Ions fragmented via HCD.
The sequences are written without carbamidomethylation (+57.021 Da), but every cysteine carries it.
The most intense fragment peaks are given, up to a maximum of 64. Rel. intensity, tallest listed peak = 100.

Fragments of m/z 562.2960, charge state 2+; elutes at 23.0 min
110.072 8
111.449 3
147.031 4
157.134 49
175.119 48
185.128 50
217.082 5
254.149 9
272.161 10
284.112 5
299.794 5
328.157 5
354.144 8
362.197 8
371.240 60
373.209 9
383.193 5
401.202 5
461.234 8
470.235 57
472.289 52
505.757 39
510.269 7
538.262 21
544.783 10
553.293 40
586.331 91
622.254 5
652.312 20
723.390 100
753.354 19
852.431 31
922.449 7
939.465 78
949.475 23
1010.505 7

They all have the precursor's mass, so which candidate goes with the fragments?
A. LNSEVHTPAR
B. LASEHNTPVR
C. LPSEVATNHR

B
Matching the b and y ions to the spectrum gives 4 for A, 17 for B and 4 for C.

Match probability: 99%
Annotated peaks: 175.119 [y1]; 371.240 [y3]; 472.289 [y4]; 586.331 [y5]; 723.390 [y6]; 362.197 [y6(2+)]; 852.431 [y7]; 939.465 [y8]; 470.235 [y8(2+)]; 1010.505 [y9]; 505.757 [y9(2+)]; 185.128 [b2]; 272.161 [b3]; 401.202 [b4]; 538.262 [b5]; 753.354 [b7]; 949.475 [b9]; 461.234 [y8-H2O(2+)]; 254.149 [b3-H2O]; 383.193 [b4-H2O]; 157.134 [a2]; 373.209 [a4]; 510.269 [a5]; 553.293 [precursor-H2O(2+)]; 217.082 [internal SE]; 110.072 [immonium H]